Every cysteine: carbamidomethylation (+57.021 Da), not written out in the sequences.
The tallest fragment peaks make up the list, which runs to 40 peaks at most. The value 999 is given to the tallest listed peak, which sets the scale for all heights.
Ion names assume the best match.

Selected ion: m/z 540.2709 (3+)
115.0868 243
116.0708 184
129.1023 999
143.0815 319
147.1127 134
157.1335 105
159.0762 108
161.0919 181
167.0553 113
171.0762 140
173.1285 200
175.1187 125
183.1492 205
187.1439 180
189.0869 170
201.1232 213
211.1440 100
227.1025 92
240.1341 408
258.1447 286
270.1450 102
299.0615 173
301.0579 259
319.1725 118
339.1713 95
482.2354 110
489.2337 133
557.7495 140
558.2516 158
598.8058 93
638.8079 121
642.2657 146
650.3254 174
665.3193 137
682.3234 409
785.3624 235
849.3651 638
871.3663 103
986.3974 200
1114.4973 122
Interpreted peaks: y1 +K = 147.1127, y7 = 849.3651, y8 2+ +K = 489.2337, y11 2+ +AVE = 638.8079, y12 2+ +S = 682.3234, b2 +AA = 143.0815, b12 2+ = 598.8058, y1-H2O = 129.1023, y2-H2O = 258.1447, y7-CH4SO = 785.3624, y12-CH4SO 2+ = 650.3254, a2 = 115.0868
Possible identities:
* AAISAVEKPEEAM[Oxidation]EK - near certain, 99%
Mods: oxidation on M13
Monoisotopic mass: 1617.7920 Da
Backbone bonds with an ion: 7 of 14
Likely also present: STVTIKDTQCYSGR, charge 3, m/z 539.26; its peaks: y1 = 175.1187, b2 = 189.0869, y3 = 319.1725, y4 = 482.2354, y5 = 642.2657, y7 = 871.3663, y8 = 986.3974, y9 = 1114.4973

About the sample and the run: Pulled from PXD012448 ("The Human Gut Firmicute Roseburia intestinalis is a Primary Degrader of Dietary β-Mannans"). Organism of origin: Roseburia intestinalis L1-82. Conditions of this sample: strain: L1-82; genome: PRJNA30005; medium: YCFA with 0.5% acetylated galactoglucomannan; time: mid-exponential phase. Digestion enzyme: trypsin. Mass spectrometer: Q Exactive. Fragmentation method: HCD.